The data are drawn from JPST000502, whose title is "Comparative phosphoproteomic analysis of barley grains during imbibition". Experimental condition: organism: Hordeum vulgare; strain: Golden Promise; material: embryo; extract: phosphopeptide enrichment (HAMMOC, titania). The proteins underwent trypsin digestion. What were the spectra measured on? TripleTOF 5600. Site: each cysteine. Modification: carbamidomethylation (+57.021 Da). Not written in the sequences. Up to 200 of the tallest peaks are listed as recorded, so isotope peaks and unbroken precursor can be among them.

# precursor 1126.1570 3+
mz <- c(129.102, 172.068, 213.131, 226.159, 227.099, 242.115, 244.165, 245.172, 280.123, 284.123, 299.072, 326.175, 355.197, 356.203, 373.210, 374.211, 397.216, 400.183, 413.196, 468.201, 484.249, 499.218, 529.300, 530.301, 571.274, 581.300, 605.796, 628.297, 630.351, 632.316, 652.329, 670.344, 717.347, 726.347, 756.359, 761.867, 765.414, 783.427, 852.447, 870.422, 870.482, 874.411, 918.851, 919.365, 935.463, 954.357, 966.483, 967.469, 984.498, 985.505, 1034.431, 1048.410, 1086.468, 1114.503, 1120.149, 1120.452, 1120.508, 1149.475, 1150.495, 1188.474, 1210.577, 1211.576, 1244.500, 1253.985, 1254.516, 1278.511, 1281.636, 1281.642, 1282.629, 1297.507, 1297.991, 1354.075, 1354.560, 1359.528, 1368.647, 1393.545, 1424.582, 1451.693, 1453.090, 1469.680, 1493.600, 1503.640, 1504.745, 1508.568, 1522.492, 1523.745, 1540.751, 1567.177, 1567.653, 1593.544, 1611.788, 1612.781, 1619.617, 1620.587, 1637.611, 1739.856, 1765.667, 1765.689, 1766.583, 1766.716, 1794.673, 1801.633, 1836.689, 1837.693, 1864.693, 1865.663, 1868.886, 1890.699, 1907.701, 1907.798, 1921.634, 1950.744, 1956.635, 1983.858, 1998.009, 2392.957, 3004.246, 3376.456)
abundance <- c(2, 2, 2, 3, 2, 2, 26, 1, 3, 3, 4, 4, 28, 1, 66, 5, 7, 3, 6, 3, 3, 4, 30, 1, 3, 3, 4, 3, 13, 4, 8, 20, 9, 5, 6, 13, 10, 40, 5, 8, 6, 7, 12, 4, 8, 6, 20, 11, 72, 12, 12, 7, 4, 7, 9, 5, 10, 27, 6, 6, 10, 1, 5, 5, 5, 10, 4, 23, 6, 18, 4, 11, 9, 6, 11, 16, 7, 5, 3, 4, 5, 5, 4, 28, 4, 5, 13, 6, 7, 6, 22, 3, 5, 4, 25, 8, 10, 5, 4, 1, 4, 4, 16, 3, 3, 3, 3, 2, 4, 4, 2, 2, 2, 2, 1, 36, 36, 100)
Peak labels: y2 = 244.17, y3 = 373.21, y5 = 529.30, y6 = 630.35, y8 = 874.41, y9 = 1034.43, y10 = 1149.48, y11 = 1278.51, y12 = 1393.55, y13 = 1508.57, y14 = 1637.61, y15 = 1765.67, y16 = 1836.69, y16^2 = 918.85, y17^2 = 954.36, y19^2 = 1048.41, y22 = 2392.96, y23^2 = 1253.99, y24^2 = 1297.51, y25^2 = 1354.08, b3 = 284.12, b5 = 484.25, b6 = 571.27, b7 = 670.34, b8 = 783.43, b10 = 984.50, b12 = 1210.58, b13 = 1281.64, b14 = 1368.65, b16 = 1540.75, b17 = 1611.79, b18 = 1739.86, b19 = 1868.89, b29 = 3004.25, y1-H2O = 129.10, y3-H2O = 355.20, y14-H2O = 1619.62, y14-NH3 = 1620.59, y17-NH3 = 1890.70, y22-NH3^2 = 1188.47, b7-H2O = 652.33, b8-H2O = 765.41, b9-H2O = 852.45, b10-H2O = 966.48, b10-NH3 = 967.47, b15-H2O = 1451.69, b16-NH3 = 1523.75, prec-H2O^3 = 1120.15, prec = 3376.46, AAQE internal = 400.18, y3-H2O iso1 = 356.20, y3 iso1 = 374.21, y5 iso1 = 530.30, b10 iso1 = 985.51, b12 iso1 = 1211.58, b13 iso1 = 1282.63, b17 iso1 = 1612.78, y16 iso1 = 1837.69
Top hit: APDLSSVISNPEASTAAQEDDEDCDETGVEPK - probable
Theoretical neutral mass: 3375.4420 Da; Precursor error: +2.1 ppm; Intensity explained: 75%; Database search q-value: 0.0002; Order not shown by the fragments: A1-D3, L4-S5, P11-E12, D25-E26, G28-V29, P31-K32